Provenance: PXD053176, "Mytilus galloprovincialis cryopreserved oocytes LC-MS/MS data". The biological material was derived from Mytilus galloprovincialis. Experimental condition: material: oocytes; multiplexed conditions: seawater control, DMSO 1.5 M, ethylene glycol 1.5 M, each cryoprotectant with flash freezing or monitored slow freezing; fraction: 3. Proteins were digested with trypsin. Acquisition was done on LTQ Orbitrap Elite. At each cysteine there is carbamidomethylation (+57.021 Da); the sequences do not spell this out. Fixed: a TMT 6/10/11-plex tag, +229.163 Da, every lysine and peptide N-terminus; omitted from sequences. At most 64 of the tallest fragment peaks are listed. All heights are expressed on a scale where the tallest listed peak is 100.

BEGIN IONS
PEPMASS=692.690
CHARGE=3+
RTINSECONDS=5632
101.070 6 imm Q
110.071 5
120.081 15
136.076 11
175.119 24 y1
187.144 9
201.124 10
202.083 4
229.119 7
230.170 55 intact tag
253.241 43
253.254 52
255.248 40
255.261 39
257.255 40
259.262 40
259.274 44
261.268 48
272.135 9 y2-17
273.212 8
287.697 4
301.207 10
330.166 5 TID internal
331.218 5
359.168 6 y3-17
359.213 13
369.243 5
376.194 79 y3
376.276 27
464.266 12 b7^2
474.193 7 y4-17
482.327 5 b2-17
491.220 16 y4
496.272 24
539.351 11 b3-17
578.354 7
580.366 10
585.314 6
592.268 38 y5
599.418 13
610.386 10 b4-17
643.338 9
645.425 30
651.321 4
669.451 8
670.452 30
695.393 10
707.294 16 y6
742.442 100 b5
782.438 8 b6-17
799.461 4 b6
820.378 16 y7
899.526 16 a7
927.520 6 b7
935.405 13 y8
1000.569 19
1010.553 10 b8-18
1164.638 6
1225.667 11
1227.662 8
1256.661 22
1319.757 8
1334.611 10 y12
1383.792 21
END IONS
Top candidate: RIGAN(+0.98)GQTIDIDTN(+0.98)SNR, probability 0.98
Explained intensity: 40%
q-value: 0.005
From protein: Hemicentin (MGAL_10B047027, A0A8B6FU41)
Residues: 976-992
Organism: Mytilus galloprovincialis